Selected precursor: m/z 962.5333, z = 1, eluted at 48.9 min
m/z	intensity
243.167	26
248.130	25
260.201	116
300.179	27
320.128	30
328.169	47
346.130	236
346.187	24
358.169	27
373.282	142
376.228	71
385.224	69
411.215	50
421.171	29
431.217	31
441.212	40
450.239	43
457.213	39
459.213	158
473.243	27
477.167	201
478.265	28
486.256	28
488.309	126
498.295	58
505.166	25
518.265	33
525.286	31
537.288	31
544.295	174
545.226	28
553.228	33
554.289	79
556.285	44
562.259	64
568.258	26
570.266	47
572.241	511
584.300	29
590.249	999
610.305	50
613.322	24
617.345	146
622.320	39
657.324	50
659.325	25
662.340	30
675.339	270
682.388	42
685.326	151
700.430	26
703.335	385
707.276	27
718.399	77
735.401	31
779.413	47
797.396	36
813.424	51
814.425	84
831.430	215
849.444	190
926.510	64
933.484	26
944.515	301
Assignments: y2 (260.201), y3 (373.282), y4 (488.309), y5 (617.345), y6 (718.399), y7 (849.444), b5 (590.249), b6 (703.335), b7 (831.430), b4-H2O (457.213), b5-H2O (572.241), b6-H2O (685.326), b7-H2O (813.424), a5 (562.259), a6 (675.339), precursor-H2O (944.515), int. TED (346.130), int. TEDI (459.213), int. MTED (477.167), int. EDIK (486.256)
Peptide call: LMTEDIKL
Certainty: very strong, 99%
Mods: none
Mass error: +11.0 ppm
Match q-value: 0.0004
From protein: Eukaryotic translation initiation factor 4 gamma 1 (EIF4G1, Q04637)
Position in protein: 720-727
Taxon: Homo sapiens
Order taken from the database: none

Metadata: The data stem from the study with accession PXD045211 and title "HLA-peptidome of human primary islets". The sample is from Homo sapiens. Experimental condition: material: pancreatic islets; clinical group: non-diabetic donor; treatment: none (untreated); extract: HLA class I-bound peptides (W6/32 immunoprecipitation). The peptides were not produced by a protease digestion step. The experiment used timsTOF SCP as its mass spectrometer.